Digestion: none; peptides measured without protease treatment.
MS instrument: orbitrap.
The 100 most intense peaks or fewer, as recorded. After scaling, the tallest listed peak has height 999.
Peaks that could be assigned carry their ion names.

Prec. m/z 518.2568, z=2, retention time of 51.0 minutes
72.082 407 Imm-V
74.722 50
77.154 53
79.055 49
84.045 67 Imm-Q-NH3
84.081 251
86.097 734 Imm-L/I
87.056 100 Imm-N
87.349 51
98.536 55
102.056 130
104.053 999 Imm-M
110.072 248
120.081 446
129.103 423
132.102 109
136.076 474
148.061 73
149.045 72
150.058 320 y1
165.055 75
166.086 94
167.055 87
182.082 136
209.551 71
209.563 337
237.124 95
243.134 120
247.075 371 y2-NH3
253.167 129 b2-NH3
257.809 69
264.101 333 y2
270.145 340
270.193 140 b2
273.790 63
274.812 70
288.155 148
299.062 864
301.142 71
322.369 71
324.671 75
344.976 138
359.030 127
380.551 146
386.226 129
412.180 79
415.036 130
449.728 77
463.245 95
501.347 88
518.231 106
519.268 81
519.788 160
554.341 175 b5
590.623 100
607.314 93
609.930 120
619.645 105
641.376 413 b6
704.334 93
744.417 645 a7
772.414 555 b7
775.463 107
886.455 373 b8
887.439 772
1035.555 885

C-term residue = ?
It is methionine (M).

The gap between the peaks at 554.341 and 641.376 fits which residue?
Here the gap is 87.035, a match for serine (S) with its residue mass of 87.032.

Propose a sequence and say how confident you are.
IRVGQSMNM (confident)

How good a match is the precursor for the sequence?
m/z calculated: 518.2573. Resulting error: -1.0 ppm.

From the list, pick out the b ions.
b2, b5, b6, b7 and b8.

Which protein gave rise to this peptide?
Protein-glutamine gamma-glutamyltransferase 2 (TGM2, P21980), residues 477 to 485.

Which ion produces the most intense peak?
m/z 104.053 = Imm-M; the immonium ion of methionine.